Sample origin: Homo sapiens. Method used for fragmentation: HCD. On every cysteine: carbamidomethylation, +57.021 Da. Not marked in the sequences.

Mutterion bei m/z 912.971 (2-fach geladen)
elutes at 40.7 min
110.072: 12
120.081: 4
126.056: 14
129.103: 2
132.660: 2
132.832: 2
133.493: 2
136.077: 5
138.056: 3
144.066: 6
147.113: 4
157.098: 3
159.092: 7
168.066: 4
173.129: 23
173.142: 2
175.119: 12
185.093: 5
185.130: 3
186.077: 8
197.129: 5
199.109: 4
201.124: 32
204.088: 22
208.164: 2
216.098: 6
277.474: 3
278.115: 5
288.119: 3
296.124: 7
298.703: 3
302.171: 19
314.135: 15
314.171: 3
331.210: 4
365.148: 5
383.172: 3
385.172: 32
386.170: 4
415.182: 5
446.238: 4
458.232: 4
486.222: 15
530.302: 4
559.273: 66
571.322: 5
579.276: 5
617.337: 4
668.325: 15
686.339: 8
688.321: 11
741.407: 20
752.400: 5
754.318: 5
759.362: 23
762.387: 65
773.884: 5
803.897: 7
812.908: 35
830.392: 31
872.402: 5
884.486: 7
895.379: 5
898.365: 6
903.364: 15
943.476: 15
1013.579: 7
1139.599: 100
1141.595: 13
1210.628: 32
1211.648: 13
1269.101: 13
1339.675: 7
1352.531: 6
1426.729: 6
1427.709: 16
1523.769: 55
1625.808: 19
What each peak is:
  147.113 y1 +K
  559.273 y5
  688.321 y6 +E
  759.362 y7 +A
  830.392 y8 +A
  943.476 y9 +L
  1139.599 y11 +PV
  1210.628 y12 +A
  1339.675 y13 +E
  1523.769 y15 +PS
  762.387 y15²⁺
  812.908 y16²⁺ +T
  201.124 b2 +TV
  302.171 b3 +T
  686.339 b7
  129.103 y1-H2O
  803.897 y16-H2O²⁺
  668.325 b7-H2O
  173.129 a2
  157.098 int PS-CO
  185.093 int PS
  185.130 int LA
  197.129 int PV
  199.109 int TP
  288.119 int SEA
  296.124 int PSE-H2O
  314.135 int PSE
  385.172 int PSEA
  415.182 int TPSE
Best hit: TVTPSEAPVLAAEPEADK (99%)
Elemental formula: C79H129N19O30
Explained intensity: 65%
Backbone bonds with an ion: 11 of 17
Source protein: Thioredoxin domain-containing protein 5 (TXNDC5, Q8NBS9)
Taxon: Homo sapiens